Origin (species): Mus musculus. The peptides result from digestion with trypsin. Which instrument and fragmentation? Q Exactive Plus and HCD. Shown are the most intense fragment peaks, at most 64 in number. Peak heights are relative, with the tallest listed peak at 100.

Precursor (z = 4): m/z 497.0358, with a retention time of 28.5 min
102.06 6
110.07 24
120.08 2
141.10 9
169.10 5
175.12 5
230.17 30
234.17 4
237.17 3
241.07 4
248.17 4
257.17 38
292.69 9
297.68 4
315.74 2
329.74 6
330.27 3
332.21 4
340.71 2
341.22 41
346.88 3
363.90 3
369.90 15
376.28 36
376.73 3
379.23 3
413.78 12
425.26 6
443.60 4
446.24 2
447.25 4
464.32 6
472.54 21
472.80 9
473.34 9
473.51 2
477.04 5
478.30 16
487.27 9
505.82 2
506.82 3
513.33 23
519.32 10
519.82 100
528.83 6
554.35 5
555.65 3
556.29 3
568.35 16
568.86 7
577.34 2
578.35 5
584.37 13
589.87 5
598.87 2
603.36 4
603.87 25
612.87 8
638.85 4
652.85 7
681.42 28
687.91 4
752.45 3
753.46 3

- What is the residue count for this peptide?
  Peptide length = 12 residues.

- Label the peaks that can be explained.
  imm(E) = 102.06, imm(H) = 110.07, PA-28 internal = 141.10, PA internal = 169.10, intact tag = 230.17, y2(2+) = 257.17, y3(2+) = 292.69, b2(2+) = 329.74, y4(2+) = 341.22, y1 = 376.28, y5(2+) = 376.73, b4(2+) = 413.78, y6(2+) = 425.26, prec-98(4+) = 472.54, prec-98(4+)+i = 472.80, b5(2+) = 478.30, y2 = 513.33, b6-98(2+) = 519.82, b7-98(2+) = 568.35, y3 = 584.37, b8-98(2+) = 603.87, b8(2+) = 652.85, y4 = 681.42, b10-98(2+) = 687.91

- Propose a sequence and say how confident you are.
  (+229.16)-AK(+229.16)PAET(+79.97)PAPAHK(+229.16) (0.99)

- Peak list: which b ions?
  b2, b4, b5 and b8.

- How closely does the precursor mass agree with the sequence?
  Calc. m/z 497.0352, error +1.3 ppm.

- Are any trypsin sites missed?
  No site was missed.